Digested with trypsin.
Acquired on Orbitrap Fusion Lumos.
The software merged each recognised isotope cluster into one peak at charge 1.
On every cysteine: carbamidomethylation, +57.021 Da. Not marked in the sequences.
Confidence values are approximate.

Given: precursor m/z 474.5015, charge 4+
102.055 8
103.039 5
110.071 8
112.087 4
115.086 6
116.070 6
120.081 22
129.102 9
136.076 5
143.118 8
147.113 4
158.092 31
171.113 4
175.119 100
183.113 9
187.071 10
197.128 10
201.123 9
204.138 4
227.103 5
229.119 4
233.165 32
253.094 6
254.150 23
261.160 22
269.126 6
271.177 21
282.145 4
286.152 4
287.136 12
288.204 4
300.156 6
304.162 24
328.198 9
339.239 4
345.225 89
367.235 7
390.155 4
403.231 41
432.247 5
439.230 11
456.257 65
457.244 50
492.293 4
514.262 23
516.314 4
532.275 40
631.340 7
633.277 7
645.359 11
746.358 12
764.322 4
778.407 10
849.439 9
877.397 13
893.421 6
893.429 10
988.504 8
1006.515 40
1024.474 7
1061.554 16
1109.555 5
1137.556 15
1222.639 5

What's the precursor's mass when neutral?
By the relation M = (m/z − 1.00728) × 4, M is 1893.977 Da.

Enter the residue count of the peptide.
Residue count: 15.

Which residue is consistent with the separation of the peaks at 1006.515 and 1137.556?
The peaks are 131.041 apart, matching methionine (M) with residue mass 131.040.

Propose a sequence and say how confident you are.
IFLKDHHDMLLEVER
Certainty: secure, 99%

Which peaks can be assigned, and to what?
102.055  Imm-E
110.071  Imm-H
112.087  Imm-R-NH3
120.081  Imm-F
158.092  y1-NH3
175.119  y1
201.123  int EV-CO
229.119  int EV
233.165  a2
253.094  int DH
261.160  b2
286.152  y2-H2O
287.136  y2-NH3
304.162  y2
390.155  int DHH
403.231  y3
514.262  y4-H2O
532.275  y4
645.359  y5
988.504  b8-H2O
1006.515  b8
1109.555  a9
1137.556  b9

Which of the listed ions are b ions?
b2, b8 and b9.

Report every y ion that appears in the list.
y1, y2, y3, y4 and y5.

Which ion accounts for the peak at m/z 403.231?
Assignment for m/z 403.231: y3, i.e. the last 3 residues (VER), charge 1+.